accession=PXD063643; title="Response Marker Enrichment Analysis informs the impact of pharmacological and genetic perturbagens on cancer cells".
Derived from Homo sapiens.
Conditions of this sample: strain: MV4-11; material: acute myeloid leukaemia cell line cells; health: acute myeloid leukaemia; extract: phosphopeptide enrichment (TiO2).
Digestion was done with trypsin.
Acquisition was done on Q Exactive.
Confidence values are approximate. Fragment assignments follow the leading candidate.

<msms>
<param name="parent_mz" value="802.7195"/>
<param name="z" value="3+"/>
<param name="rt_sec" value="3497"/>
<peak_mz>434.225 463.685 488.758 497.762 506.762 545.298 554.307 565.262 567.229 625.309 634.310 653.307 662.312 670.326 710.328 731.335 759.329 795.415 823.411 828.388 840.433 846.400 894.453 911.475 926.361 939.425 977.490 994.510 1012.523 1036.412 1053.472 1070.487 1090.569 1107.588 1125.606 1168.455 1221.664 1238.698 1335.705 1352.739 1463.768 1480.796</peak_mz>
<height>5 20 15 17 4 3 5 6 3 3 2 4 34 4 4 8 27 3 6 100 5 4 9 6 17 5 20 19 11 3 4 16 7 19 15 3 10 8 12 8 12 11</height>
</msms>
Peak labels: y3+ +MQR 434.225; y4+ +M 565.262; y5+ +P 662.312; y7+ +PS[Phospho] 926.361; y7++ 463.685; y9+ +NQ 1168.455; b6+ 670.326; b8+ +GL 840.433; b9+ +A 911.475; b10+ +T 1012.523; b10++ 506.762; b11+ +L 1125.606; b12+ +L 1238.698; b13+ +N 1352.739; b14+ +Q 1480.796; y6-H3PO4+ 731.335; y7-H3PO4+ 828.388; y8-H2O+ 1036.412; y9-H3PO4+ 1070.487; y20-H3PO4++ 1090.569; b6-NH3+ 653.307; b7-NH3+ 710.328; b8-NH3+ 823.411; b9-NH3+ 894.453; b10-H2O+ 994.510; b10-H2O++ 497.762; b11-H2O+ 1107.588; b11-H2O++ 554.307; b12-NH3+ 1221.664; b13-NH3+ 1335.705; b14-NH3+ 1463.768
Hits:
  QGAIYHGLATLLNQPS[Phospho]PMMQR, 0.99
Modified residues: phosphorylation on S16
Elemental formula: C101H165N30O32PS2
Monoisotopic mass: 2405.1385 Da
Error: -0.8 ppm
Matched intensity: 82%
Backbone bonds with an ion: 11 of 20
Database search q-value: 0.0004
Protein match: Afadin (AFDN, P55196)
Observed mass: 2405.137 Da
Order taken from the database: Q1-H6, G7-L8, P15-S16, M19-R21